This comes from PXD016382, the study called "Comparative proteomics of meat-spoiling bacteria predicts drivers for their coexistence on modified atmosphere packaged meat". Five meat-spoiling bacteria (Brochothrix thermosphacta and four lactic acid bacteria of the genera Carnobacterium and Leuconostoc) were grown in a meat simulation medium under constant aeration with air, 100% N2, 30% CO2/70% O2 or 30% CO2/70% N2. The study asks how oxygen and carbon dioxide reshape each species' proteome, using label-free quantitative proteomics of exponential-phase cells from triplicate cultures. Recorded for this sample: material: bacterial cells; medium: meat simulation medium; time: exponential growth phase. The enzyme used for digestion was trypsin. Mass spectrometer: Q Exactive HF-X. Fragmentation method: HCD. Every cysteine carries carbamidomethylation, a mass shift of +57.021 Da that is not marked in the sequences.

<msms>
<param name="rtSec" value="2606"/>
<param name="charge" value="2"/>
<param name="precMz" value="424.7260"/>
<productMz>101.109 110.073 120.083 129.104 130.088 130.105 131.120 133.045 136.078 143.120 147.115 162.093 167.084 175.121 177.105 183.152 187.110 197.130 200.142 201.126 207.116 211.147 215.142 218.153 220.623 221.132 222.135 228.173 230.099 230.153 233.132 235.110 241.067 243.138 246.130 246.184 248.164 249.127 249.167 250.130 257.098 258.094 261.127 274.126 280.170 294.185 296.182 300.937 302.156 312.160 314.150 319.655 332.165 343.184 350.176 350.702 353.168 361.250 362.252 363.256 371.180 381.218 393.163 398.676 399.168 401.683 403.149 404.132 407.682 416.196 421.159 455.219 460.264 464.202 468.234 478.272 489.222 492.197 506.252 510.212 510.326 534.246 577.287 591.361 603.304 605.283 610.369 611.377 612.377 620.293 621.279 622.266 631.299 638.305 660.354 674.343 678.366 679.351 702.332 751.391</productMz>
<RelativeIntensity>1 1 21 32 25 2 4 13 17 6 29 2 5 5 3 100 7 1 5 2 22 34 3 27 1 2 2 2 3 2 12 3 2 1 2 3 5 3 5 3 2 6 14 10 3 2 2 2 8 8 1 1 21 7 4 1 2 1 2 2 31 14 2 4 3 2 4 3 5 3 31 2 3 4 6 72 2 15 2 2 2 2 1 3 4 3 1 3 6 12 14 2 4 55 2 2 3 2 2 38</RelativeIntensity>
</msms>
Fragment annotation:
y1 147.115
y2 218.153
y3 381.218
y4 478.272
y5 638.305
y5^2+ 319.655
y6 751.391
b2 211.147
b3 371.180
b4 468.234
b5 631.299
b6 702.332
y1-18 129.104
y1-17 130.088
y2-18 200.142
y2-17 201.126
y4-18 460.264
y5-17 621.279
b3-18 353.168
a2 183.152
a3 343.184
a5 603.304
a6 674.343
int. YA-28 207.116
int. CP-28 230.099
int. PY-28 233.132
int. YA 235.110
int. LC-28 246.130
int. CP 258.094
int. PY 261.127
int. LC 274.126
int. PYA 332.165
int. CPY 421.159
int. CPYA 492.197
int. LCPY 534.246
K immonium 101.109
C(cam) immonium 133.045
Y immonium 136.078
Peptide: PLCPYAK [very strong]
PTMs: only the fixed ones
Chemical formula: C39H61N9O10S
Precursor mass error: +13.2 ppm
Matched intensity: 77%
Cleavages seen: 6 of 6
Precursor neutral mass: 847.437 Da
Residues the ladder does not order: none